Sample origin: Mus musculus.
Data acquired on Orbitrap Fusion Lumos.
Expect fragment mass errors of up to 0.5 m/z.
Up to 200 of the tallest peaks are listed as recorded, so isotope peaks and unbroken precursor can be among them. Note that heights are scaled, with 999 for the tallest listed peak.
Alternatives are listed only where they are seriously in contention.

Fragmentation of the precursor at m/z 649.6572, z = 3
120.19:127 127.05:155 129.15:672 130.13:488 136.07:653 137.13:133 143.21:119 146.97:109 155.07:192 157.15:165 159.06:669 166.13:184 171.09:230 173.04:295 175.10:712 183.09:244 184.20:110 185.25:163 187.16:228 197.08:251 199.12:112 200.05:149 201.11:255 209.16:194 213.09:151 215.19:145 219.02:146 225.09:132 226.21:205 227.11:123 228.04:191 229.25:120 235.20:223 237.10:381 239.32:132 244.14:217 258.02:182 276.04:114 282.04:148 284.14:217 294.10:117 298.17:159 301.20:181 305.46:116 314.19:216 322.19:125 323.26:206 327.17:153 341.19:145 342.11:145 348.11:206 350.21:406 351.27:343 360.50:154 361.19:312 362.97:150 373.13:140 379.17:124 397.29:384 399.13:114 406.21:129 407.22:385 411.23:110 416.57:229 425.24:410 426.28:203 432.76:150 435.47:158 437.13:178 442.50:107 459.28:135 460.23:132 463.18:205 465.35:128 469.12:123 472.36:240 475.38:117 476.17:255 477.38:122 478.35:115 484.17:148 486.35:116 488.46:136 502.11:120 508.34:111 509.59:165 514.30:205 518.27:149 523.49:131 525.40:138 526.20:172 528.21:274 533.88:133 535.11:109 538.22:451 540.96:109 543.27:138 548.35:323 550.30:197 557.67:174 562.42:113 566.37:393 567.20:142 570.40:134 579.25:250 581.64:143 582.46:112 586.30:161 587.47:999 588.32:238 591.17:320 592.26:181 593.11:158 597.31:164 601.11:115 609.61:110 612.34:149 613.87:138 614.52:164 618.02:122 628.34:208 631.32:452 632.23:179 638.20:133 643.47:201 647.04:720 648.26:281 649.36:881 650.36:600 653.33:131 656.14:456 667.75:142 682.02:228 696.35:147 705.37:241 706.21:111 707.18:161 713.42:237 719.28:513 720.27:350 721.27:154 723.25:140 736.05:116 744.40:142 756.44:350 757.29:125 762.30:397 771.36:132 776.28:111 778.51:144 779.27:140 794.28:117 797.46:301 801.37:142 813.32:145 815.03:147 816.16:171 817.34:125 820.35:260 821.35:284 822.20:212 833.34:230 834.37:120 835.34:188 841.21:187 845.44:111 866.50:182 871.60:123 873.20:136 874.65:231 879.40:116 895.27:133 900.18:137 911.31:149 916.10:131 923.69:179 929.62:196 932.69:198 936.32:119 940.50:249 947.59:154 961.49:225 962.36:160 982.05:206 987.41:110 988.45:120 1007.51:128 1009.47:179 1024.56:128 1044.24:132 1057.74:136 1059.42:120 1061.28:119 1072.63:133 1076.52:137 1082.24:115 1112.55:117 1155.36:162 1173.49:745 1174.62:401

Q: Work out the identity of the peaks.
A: y1 (175.10); y3 (361.19); y4 (476.17); y5 (591.17); y6 (719.28); y7 (833.34); y8 (961.49); y9 (1076.52); y10 (1173.49); y10^2+ (587.47); y11^2+ (656.14); y12^2+ (705.37); y13^2+ (762.30); b2 (225.09); b4 (425.24); b5 (538.22); b3-H2O (294.10); b4-H2O (407.22); b7-H2O (756.44); a2 (197.08); a3 (284.14); b7-H2O isotope (757.29); y7 isotope (834.37); y8 isotope (962.36); y10 isotope (1174.62)

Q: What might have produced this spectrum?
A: [Ammonia-loss]-QLSILVHPDKNQDDADR
Reliability: confident

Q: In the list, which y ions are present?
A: y1, y3, y4, y5, y6, y7, y8, y9, y10, y11, y12 and y13.

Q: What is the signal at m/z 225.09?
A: m/z 225.09 corresponds to b2, i.e. the first 2 residues (QL), charge 1+.

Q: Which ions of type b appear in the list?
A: b2, b4 and b5.

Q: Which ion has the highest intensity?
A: For m/z 587.47, the assignment is y10^2+: the last 10 residues (PDKNQDDADR), charge 2+.